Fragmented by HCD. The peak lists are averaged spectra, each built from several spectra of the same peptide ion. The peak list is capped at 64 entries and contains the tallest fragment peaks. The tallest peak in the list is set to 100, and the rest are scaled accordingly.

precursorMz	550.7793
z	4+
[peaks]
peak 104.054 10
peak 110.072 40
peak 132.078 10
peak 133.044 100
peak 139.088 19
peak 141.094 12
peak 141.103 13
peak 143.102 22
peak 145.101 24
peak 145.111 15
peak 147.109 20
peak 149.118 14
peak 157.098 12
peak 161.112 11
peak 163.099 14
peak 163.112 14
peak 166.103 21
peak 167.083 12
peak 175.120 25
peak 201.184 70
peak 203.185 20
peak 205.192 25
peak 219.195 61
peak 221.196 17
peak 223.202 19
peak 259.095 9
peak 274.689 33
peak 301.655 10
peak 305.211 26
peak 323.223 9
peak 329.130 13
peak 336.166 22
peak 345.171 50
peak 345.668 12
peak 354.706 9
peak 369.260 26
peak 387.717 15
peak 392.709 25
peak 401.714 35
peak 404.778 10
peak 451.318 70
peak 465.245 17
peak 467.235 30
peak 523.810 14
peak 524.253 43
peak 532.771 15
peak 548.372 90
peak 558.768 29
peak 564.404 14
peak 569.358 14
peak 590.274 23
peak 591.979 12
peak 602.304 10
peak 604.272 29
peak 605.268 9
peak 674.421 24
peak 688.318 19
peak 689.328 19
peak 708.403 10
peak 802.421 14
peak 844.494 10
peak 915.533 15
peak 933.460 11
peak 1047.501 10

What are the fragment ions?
{"451.318": "y1", "548.372": "y2", "274.689": "y2++", "708.403": "y3", "354.706": "y3++", "465.245": "b1", "602.304": "b2", "301.655": "b2++", "345.171": "b3++", "802.421": "b4", "401.714": "b4++", "933.460": "b5", "467.235": "b5++", "1047.501": "b6", "524.253": "b6++", "604.272": "b7++", "336.166": "b3-H2O++", "392.709": "b4-H2O++", "688.318": "b9-H2O++", "104.054": "immonium M", "110.072": "immonium H", "133.044": "immonium C(cam)", "305.211": "intact tag", "345.668": "b3++ isotope"}

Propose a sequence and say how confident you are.
(itraq8)-C(cam)HSIMNC(cam)VSVC(cam)PK(itraq8)
Confidence: 99%